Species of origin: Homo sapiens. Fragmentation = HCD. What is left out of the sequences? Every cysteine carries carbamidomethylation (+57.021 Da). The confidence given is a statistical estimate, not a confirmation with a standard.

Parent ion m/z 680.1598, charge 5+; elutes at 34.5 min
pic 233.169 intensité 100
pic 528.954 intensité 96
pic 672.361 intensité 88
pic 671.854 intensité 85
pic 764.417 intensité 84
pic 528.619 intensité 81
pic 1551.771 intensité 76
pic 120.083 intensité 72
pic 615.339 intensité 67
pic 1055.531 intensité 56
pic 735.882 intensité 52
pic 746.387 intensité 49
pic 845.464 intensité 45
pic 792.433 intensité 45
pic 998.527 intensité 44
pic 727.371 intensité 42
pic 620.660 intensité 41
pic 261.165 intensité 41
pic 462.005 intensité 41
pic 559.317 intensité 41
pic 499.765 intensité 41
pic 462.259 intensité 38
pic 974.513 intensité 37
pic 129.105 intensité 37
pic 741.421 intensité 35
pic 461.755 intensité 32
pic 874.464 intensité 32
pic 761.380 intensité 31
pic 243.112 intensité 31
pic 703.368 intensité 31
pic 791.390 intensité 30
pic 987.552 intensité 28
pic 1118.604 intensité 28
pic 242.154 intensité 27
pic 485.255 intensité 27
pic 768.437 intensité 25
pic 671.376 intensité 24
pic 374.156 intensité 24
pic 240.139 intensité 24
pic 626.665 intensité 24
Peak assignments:
- 120.08: imm(F)
- 243.11: ANG internal
- 499.77: y(8)^2
- 528.62: y(13)^3
- 528.95: y(13)^3 M+1
- 615.34: y(15)^3
- 671.85: y(11)^2
- 672.36: y(11)^2 M+1
- 727.37: b(6)-17
- 735.88: y(12)^2
- 768.44: b(14)-18^2
- 792.43: y(13)^2
- 998.53: y(8)
Top hit: (carb)-FSGPRRANGIQGLRFIIQSEKPPHYLESR
Est. probability: 60%